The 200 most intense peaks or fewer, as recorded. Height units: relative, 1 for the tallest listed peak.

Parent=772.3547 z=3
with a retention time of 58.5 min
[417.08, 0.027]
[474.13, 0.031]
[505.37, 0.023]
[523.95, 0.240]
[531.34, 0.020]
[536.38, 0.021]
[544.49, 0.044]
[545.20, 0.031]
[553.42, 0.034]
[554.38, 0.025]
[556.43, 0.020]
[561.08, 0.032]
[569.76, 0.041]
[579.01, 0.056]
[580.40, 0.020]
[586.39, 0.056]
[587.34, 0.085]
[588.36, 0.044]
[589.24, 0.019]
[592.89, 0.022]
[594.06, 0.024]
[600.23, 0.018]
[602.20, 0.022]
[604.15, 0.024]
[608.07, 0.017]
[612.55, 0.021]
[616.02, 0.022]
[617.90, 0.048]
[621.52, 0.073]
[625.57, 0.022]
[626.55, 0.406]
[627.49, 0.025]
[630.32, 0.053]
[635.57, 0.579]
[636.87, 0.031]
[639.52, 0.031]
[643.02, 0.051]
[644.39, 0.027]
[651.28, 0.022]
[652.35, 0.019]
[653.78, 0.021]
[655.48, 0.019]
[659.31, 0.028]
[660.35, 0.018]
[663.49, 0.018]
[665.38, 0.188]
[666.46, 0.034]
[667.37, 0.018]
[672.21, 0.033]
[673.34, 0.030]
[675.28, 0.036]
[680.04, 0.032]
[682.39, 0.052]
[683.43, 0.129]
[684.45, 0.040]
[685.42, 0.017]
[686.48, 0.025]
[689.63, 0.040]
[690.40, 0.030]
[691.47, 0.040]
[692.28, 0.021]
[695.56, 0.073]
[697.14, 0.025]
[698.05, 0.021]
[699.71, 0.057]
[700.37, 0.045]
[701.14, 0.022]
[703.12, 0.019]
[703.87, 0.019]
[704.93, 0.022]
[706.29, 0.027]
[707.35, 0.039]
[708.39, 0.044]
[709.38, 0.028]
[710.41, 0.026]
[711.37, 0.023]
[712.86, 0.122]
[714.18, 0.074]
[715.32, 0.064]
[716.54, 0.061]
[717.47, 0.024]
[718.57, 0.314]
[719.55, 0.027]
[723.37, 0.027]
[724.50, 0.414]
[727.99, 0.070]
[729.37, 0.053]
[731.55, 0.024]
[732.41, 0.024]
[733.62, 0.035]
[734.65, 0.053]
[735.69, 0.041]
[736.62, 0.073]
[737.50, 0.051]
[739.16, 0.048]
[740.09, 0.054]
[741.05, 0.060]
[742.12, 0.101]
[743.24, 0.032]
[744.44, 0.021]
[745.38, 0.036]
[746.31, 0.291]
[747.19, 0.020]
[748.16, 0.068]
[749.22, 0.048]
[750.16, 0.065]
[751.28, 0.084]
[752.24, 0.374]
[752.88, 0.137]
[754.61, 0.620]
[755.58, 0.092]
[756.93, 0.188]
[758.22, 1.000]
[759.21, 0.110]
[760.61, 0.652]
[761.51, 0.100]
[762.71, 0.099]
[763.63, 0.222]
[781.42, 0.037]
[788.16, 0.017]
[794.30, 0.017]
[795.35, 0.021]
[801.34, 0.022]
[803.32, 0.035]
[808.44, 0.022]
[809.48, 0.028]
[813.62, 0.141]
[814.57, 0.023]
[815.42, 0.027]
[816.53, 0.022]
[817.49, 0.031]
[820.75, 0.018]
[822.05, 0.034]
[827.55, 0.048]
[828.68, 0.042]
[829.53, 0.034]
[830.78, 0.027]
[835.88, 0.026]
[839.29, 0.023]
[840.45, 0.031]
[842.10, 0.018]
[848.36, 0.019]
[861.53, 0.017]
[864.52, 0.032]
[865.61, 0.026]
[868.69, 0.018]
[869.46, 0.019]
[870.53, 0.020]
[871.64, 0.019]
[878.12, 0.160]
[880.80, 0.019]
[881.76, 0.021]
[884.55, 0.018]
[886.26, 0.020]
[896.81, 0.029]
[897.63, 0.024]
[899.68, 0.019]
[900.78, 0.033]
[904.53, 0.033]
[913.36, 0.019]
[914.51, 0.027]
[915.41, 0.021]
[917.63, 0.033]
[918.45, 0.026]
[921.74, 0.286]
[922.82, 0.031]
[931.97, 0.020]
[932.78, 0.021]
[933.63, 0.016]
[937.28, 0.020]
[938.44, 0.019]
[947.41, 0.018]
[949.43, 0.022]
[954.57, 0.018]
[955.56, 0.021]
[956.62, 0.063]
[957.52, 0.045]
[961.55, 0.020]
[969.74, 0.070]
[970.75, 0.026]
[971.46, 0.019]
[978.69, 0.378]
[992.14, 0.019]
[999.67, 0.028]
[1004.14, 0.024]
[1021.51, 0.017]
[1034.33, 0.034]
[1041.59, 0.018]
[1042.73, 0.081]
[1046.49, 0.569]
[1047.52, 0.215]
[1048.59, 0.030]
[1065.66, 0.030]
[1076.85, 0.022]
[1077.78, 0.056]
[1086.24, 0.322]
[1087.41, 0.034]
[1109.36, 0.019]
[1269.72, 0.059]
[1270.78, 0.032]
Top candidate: (+43.01)-TSQNSELNNM(+15.99)QDLVEDYKK
Confidence: fairly high, 85%
Competing matches: something else - very low, 15%
Mods: carbamylation on the N-terminus and oxidation on M10 | Formula: C94H151N27O39S | Precursor error: +1.7 ppm | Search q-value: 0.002 | From protein: Keratin, type II cytoskeletal 2 epidermal (KRT2, P35908) | Precursor neutral mass: 2314.042 Da | Order taken from the database: N8-L13, E15-K19
Identified fragments: y5-NH3 at 665.38 | y5-NH3 iso1 at 666.46 | y5 at 682.39 | y18+++ at 724.50 | y12++ at 756.93 | y6 at 781.42 | b7 at 803.32 | y13++ at 813.62 | y14++ at 878.12 | y15++ at 921.74 | y16++ at 978.69 | y17++ at 1042.73 | y18++ at 1086.24

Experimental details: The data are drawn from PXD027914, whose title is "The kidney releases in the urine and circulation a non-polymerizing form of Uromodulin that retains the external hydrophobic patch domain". Derived from Homo sapiens. Sample details: method: Orbitrap Fusion Lumos, trypsin digest, CID. Digestion protease: trypsin. Spectra were acquired by CID fragmentation. Fragments were measured at unit resolution, so match them within 0.5 m/z.